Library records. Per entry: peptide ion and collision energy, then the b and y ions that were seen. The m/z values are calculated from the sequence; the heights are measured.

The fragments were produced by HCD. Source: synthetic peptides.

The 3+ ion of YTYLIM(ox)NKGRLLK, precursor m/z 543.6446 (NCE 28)
147.1128 [3%] [y1+]
260.1969 [1%] [y2+]
265.1183 [33%] [b2+]
428.1816 [2%] [b3+]
488.2920 [6%] [y8++]
544.8340 [22%] [y9++]
586.4035 [3%] [y5+]
601.3761 [26%] [y10++]
682.9078 [100%] [y11++]
733.4316 [38%] [y12++]
828.5414 [1%] [y7+]

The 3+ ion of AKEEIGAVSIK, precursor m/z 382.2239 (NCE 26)
147.1128 [26%] [y1+]
200.1394 [13%] [b2+]
223.6523 [7%] [y4++]
229.6159 [2%] [b4++]
259.1708 [3%] [y5++]
260.1969 [16%] [y2+]
287.6816 [3%] [y6++]
329.1819 [8%] [b3+]
347.2289 [66%] [y3+]
446.2973 [61%] [y4+]
458.2245 [47%] [b4+]
517.3344 [27%] [y5+]
537.3137 [3%] [y10++]
571.3086 [6%] [b5+]
574.3559 [100%] [y6+]
628.3301 [14%] [b6+]
687.4399 [3%] [y7+]
699.3672 [12%] [b7+]

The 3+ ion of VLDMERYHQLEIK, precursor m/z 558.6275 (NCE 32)
147.1128 [50%] [y1+]
213.1598 [15%] [b2+]
260.1969 [40%] [y2+]
328.1867 [4%] [b3+]
389.2395 [3%] [y3+]
459.2272 [1%] [b4+]
502.3235 [6%] [y4+]
522.7502 [1%] [b8++]
543.8063 [3%] [y8++]
586.7795 [8%] [b9++]
588.2698 [1%] [b5+]
608.3276 [1%] [y9++]
630.3821 [2%] [y5+]
673.8479 [21%] [y10++]
707.8428 [9%] [b11++]
731.3614 [100%] [y11++]
764.3848 [1%] [b12++]
767.4410 [1%] [y6+]
787.9034 [63%] [y12++]
1044.4932 [2%] [b8+]

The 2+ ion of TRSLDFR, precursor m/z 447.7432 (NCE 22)
175.1190 [2%] [y1+]
322.1874 [98%] [y2+]
573.2991 [100%] [b5+]
637.3304 [3%] [y5+]
720.3675 [2%] [b6+]

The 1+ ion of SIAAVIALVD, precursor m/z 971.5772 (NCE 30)
201.1234 [14%] [b2+]
272.1605 [38%] [b3+]
343.1976 [100%] [b4+]
442.2660 [82%] [b5+]
555.3501 [45%] [b6+]
626.3872 [72%] [b7+]
739.4713 [10%] [b8+]

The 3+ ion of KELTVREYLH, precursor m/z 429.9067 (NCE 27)
156.0768 [100%] [y1+]
258.1448 [2%] [b2+]
269.1608 [6%] [y2+]
408.7218 [2%] [y6++]
428.7480 [2%] [b7++]
432.2242 [3%] [y3+]
459.2456 [11%] [y7++]
510.2797 [8%] [b8++]
515.7877 [46%] [y8++]
561.2667 [2%] [y4+]
566.8217 [13%] [b9++]
580.3090 [81%] [y9++]
816.4363 [1%] [y6+]
917.4839 [3%] [y7+]
1019.5520 [2%] [b8+]